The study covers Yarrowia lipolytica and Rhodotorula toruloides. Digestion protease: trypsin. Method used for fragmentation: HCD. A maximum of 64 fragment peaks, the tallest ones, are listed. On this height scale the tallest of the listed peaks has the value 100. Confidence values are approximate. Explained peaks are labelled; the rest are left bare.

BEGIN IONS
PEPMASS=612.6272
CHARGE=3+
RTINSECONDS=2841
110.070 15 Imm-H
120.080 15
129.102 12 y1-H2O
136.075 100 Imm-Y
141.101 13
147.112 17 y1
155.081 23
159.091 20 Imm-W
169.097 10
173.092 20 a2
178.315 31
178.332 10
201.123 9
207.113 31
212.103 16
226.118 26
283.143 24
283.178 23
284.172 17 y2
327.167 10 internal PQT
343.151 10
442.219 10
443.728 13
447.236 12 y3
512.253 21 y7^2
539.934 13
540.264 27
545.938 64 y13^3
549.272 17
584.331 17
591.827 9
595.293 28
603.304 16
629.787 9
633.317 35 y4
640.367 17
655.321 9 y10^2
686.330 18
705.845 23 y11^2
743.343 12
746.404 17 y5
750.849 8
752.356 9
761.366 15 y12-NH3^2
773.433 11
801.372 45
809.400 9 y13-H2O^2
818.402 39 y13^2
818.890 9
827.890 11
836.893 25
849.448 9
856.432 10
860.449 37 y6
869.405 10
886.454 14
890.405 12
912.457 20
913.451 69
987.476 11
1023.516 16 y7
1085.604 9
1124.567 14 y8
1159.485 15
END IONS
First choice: EAPQTGQTYNLWYHK, probability 99%
PTMs: none
Formula: C84H118N22O25
Precursor error: -2.2 ppm
Order not shown by the fragments: E1-A2, P3-Q4, G6-Q7